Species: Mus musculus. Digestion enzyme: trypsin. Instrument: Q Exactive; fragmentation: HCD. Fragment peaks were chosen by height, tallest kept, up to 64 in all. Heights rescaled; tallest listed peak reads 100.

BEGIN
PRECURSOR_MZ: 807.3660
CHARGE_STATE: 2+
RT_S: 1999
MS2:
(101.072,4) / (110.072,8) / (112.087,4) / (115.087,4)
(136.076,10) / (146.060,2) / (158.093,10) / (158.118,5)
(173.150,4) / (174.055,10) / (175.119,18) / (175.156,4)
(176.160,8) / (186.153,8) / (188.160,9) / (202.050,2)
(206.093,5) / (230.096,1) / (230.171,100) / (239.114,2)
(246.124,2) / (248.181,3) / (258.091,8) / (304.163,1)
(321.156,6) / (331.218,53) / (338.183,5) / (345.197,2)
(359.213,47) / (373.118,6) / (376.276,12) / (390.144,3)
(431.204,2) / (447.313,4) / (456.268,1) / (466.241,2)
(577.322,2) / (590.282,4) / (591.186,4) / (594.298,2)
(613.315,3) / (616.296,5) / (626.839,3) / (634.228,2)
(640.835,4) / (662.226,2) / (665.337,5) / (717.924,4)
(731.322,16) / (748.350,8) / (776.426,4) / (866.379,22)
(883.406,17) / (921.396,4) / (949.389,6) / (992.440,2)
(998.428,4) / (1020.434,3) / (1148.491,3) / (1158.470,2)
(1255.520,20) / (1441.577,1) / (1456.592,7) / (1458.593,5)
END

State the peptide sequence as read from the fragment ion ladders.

Charge 2+ and m/z 807.3660 put the neutral mass of the precursor at 1612.717 Da.

y ions: C-terminus first, starting mass water plus a proton (19.018):
y1 175.119: +156.101 = R
y2 338.183: +163.064 = Y
y3 466.241: +128.058 = Q
y4 594.298: +128.057 = Q
y5 665.337: +71.039 = A
y ion 883.406: +218.069 = a gap that may be A + M(+15.99), or M + S (this step gives no order)
y ion 998.428: +115.022 = D
y ion 1158.470: +160.042 = C(+57.02)
y ion 1255.520: +97.050 = P
Between the last y ion and the whole peptide (MH+): 358.20 = E with the terminal +229.16

b series, read from the N-terminus, starting from a proton (1.007):
b1 359.213: +358.206 = E with the terminal +229.16
b2 456.268: +97.055 = P
b3 616.296: +160.028 = C(+57.02)
b4 731.322: +115.026 = D
b ion 949.389: +218.067 = a gap that may be A + M(+15.99), or M + S (this step gives no order)
b ion 1020.434: +71.045 = A
b ion 1148.491: +128.057 = Q
Going from the last b ion to the whole peptide (MH+ minus water): 447.22 = a stretch of undetermined residues

That gives (+229.16)-EPC(+57.02)D[218.067 Da]AQQYR; these steps do not settle the rest.

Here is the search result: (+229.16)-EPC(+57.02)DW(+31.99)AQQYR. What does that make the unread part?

W(+31.99) weighs 218.069, for the gap of 218.067.
The peptide's calculated mass is 1612.714 Da.

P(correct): 90%
Fragment matches:
101.07: imm Q
112.09: imm R-NH3
136.08: imm Y
158.09: y1-NH3
175.12: y1
230.10: PC(+57.02)-CO internal
230.17: whole tag
258.09: PC(+57.02) internal
321.16: y2-NH3
331.22: a1
338.18: y2
359.21: b1
373.12: PC(+57.02)D internal
456.27: b2
466.24: y3
591.19: PC(+57.02)DW(+31.99) internal
594.30: y4
616.30: b3
662.23: PC(+57.02)DW(+31.99)A internal
665.34: y5
731.32: b4
866.38: y6-NH3
883.41: y6
921.40: a5
949.39: b5
992.44: a6
998.43: y7
1020.43: b6
1148.49: b7
1158.47: y8
1255.52: y9